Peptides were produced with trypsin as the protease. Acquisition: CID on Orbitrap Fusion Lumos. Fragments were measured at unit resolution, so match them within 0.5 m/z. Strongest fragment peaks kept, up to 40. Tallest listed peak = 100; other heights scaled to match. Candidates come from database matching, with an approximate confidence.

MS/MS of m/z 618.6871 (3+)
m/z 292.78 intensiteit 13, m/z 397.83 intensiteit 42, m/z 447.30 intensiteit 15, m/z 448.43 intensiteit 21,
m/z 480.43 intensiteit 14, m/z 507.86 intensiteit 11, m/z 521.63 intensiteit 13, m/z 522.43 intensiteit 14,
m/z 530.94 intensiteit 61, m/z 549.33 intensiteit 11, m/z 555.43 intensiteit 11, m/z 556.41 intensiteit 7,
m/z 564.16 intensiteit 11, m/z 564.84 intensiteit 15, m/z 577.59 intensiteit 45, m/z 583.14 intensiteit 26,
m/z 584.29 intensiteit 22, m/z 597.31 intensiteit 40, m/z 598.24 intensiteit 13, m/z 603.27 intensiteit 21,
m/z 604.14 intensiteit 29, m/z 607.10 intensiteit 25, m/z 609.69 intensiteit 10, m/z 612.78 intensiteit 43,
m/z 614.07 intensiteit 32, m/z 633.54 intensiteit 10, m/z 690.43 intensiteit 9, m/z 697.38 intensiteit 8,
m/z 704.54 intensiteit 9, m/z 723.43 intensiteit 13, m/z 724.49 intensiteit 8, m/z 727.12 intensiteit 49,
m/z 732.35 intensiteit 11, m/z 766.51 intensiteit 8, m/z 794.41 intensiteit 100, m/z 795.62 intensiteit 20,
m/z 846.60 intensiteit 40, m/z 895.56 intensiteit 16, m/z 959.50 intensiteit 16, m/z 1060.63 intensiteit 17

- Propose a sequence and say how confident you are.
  {"(+229.16)-ILFENLTPLHANSR": "confident, 99%"}

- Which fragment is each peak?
  794.41 is y7, 530.94 is b7^2+, 612.78 is parent-18^3+, 397.83 is y7^2+, 846.60 is b5, 603.27 is b3, 448.43 is y8^2+, 1060.63 is b7, 895.56 is y8, 959.50 is b6, 447.30 is y4, 292.78 is y5^2+, 732.35 is b4, 704.54 is b10^2+ or a4, 697.38 is y6

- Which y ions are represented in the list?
  y4, y5, y6, y7 and y8.

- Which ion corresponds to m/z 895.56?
  m/z 895.56 represents y8, namely the last 8 residues (TPLHANSR), charge 1+.